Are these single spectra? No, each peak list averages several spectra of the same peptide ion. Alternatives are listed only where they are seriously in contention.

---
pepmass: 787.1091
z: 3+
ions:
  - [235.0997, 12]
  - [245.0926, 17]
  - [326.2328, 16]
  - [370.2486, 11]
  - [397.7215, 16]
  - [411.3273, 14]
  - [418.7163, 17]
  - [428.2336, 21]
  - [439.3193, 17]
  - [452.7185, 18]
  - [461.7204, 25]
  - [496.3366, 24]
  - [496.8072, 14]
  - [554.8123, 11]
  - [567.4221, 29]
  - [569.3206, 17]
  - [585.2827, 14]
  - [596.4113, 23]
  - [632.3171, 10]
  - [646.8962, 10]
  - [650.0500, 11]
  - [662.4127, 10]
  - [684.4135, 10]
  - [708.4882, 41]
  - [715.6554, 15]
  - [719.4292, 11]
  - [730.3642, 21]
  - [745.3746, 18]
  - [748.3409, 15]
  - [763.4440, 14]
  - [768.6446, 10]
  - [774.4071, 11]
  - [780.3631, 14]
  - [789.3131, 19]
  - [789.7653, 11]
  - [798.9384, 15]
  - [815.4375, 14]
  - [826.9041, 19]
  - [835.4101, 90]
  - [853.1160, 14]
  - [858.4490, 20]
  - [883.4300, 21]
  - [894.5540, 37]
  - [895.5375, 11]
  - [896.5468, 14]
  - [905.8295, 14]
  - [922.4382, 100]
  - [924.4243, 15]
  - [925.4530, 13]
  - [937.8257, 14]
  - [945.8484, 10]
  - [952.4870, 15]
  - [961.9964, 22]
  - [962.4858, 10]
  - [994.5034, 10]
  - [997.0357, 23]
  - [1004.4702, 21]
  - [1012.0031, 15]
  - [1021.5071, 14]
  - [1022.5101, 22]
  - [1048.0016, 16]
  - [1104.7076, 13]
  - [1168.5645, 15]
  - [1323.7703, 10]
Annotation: 326.23 b3, 411.33 a4, 439.32 b4, 452.72 y8-H2O 2+, 461.72 y8 2+, 496.34 b5, 708.49 b7, 835.41 y7, 894.55 b9, 922.44 y8, 952.49 y18-NH3 2+, 1004.47 y9-NH3, 1021.51 y9, 1104.71 b11, 1168.56 y10
Putative peptide: LVLLGVIGEPLSFVSPM[Oxidation]VM[Oxidation]LGR
ID confidence: 90%
PTMs: oxidation on M17 and oxidation on M19; Calculated mass: 2358.3055 Da; Intensity explained: 39%; Protein match: Probable cinnamyl alcohol dehydrogenase (CAD, O24562); Position in protein: 271-292; Taxon: Zea mays; Order not shown by the fragments: L1-L3, V6-I7, G8-E9, P10-L11, P16-R22

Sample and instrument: Material from Zea mays was analysed. MS2 fragmentation method: CID.